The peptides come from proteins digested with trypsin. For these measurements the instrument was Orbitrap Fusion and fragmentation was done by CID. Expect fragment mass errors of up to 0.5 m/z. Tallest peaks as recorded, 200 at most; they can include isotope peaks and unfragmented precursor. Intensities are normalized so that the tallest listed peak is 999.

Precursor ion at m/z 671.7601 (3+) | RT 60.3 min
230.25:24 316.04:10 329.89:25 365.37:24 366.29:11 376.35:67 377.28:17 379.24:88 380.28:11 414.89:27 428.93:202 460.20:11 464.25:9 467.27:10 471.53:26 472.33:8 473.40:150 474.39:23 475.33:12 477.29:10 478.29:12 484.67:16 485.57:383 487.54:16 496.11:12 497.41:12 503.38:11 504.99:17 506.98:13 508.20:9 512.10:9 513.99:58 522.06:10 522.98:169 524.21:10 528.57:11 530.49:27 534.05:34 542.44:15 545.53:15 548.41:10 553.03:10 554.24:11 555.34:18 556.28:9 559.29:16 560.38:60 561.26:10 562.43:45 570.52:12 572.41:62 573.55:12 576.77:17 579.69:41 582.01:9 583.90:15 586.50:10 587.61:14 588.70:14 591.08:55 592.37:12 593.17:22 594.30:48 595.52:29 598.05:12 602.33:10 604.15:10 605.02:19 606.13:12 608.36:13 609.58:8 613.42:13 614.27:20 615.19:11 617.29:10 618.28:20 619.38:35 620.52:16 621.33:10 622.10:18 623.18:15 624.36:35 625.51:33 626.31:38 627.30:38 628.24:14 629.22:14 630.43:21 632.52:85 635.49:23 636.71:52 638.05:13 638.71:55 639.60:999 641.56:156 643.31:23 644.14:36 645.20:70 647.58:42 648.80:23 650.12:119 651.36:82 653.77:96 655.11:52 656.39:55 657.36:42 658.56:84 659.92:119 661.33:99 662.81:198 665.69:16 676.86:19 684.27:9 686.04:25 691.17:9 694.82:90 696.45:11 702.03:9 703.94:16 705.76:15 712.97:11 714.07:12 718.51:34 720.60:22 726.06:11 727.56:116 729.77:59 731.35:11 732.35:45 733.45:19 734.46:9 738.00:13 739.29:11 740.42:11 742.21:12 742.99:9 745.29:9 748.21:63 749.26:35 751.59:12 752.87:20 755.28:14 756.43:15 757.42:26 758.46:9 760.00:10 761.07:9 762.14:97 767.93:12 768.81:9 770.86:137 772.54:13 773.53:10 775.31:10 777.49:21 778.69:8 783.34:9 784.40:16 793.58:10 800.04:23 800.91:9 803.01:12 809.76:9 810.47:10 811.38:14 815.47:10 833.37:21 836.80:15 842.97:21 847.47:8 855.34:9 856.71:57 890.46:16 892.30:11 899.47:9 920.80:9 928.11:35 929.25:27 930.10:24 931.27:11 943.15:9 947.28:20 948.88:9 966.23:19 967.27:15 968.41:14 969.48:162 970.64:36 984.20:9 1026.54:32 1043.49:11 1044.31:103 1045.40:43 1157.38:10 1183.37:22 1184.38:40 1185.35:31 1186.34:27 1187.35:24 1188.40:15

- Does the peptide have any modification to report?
  Yes. On the peptide: a TMT 6/10/11-plex tag on the N-terminus, a TMT 6/10/11-plex tag on K1 and a TMT 6/10/11-plex tag on K14.

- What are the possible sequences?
  [+229.1629]-K[+229.1629]AVVLPGGTATSPK[+229.1629], probability 0.99

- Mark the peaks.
  y1 376.35
y1 iso1 377.28
b3(2+) 379.24
b4(2+) 428.93
y2 473.40
b5(2+) 485.57
y9(2+) 522.98
y3 560.38
y3 iso1 561.26
b7(2+) 562.43
b8(2+) 591.08
a2 630.43
b9-H2O(2+) 632.52
b9(2+) 641.56
b2 658.56
y4 661.33
b11(2+) 727.56
y5 732.35
y5 iso1 733.45
b3 757.42
b3 iso1 758.46
b12-H2O(2+) 762.14
b12(2+) 770.86
y6 833.37
b4 856.71
b5 969.48
b5 iso1 970.64

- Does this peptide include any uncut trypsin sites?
  The count is 1, after K1.